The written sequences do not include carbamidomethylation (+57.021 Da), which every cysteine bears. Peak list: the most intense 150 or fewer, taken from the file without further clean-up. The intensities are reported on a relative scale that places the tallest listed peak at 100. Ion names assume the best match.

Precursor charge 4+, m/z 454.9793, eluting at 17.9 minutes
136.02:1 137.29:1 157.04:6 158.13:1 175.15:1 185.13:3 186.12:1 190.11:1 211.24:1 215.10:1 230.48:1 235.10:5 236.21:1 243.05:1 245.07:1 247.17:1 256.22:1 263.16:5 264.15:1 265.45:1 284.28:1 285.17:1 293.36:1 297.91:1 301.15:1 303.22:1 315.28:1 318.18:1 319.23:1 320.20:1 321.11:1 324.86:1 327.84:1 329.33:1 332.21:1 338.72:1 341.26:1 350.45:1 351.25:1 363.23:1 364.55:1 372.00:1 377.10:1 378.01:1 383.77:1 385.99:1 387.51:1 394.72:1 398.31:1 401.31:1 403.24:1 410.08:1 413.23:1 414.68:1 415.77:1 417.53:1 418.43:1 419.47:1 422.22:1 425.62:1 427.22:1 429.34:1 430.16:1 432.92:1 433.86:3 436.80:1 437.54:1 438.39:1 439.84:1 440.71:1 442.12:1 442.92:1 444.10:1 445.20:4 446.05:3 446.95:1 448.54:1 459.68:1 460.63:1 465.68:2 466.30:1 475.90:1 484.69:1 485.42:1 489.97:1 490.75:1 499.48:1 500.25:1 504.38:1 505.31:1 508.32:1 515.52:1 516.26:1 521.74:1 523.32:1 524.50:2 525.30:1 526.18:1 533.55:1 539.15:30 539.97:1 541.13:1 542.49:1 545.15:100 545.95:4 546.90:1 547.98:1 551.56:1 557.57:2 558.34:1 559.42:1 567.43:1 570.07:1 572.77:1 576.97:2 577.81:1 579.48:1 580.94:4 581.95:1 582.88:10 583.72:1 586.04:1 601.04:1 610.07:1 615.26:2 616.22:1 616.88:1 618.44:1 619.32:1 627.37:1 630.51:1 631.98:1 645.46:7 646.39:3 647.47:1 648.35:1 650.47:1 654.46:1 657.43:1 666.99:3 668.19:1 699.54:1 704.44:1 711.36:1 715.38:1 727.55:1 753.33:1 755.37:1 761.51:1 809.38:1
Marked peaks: [(524.50, "y(8) 2+"), (580.94, "y(9) 2+"), (666.99, "y(11) 2+"), (445.20, "y(11) 3+"), (545.15, "y(13) 3+"), (582.88, "y(14) 3+"), (185.13, "b(2)"), (539.15, "y(13)-H2O 3+")]
ID: ALYHTALEYHNETVR [99%]
PTMs: none
Chemical formula: C81H121N23O25
Error: -1.3 ppm
Share of listed intensity explained: 60%
Bonds covered: 5 of 14
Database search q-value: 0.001
Organism: Trypanosoma brucei
Measured neutral mass: 1815.888 Da
Order not fixed by the main ion series: Y3-H4, T5-A6, E8-R15

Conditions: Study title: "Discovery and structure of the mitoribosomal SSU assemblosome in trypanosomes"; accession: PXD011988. This one is from Trypanosoma brucei brucei TREU927. Experimental condition: strain: TREU927; material: affinity-purified mitoribosomal small subunit assembly intermediate. Protein digestion was performed with trypsin. The peptides were measured on LTQ Orbitrap Elite. Expect fragment mass errors of up to 0.5 m/z.